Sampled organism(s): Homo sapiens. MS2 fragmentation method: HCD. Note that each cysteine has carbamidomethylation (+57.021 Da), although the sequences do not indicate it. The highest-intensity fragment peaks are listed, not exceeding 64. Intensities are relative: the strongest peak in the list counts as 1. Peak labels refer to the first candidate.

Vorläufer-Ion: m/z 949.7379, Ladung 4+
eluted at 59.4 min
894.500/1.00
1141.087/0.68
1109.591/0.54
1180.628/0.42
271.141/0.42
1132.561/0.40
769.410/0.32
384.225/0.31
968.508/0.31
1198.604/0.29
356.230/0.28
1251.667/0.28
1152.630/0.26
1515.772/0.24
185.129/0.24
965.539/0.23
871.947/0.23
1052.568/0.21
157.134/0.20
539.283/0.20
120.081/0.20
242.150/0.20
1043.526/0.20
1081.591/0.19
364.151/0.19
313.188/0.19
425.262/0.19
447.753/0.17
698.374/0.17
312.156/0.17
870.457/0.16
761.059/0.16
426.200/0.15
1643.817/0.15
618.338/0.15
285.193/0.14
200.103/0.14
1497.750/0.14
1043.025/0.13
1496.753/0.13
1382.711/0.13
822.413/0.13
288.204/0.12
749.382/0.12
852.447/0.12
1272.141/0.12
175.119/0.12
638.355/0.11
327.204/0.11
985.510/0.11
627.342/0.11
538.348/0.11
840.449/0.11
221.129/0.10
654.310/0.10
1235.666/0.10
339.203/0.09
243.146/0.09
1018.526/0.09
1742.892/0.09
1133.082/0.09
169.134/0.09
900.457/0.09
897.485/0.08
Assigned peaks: 175.119 y1; 288.204 y2; 425.262 y3; 538.348 y4; 894.500 y7; 447.753 y7²⁺; 965.539 y8; 1052.568 y9; 1109.591 y10; 1180.628 y11; 1251.667 y12; 1382.711 y13; 1496.753 y14; 1643.817 y15; 822.413 y15²⁺; 1742.892 y16; 871.947 y16²⁺; 985.510 y18²⁺; 1043.025 y19²⁺; 1141.087 y21²⁺; 761.059 y21³⁺; 1198.604 y22²⁺; 1272.141 y23²⁺; 185.129 b2; 242.150 b3; 313.188 b4; 384.225 b5; 968.508 b10; 1081.591 b11; 1152.630 b12; 627.342 b13²⁺; 1515.772 b15; 1235.666 b13-H2O; 618.338 b13-H2O²⁺; 1497.750 b15-H2O; 749.382 b15-H2O²⁺; 1018.526 b20-H2O²⁺; 157.134 a2; 285.193 a4; 356.230 a5; 200.103 int AGA; 271.141 int AGAA; 312.156 int DPV; 327.204 int PTK; 364.151 int TFD; 426.200 int PVDN; 539.283 int PVDNI; 638.355 int PVDNIV; 698.374 int PTKEEL; 120.081 imm F; 1043.526 y19²⁺ 13C
Putative peptide: IAGAAPTKEELATFDPVDNIVFNMAAGSAPMQLHLR (near certain)
Molecular formula: C168H267N45O51S2 | Calculated mass: 3794.9124 Da | Precursor error: +2.7 ppm | Share of listed intensity explained: 86% | Protein: Apolipoprotein M (APOM, O95445) | Taxon: Homo sapiens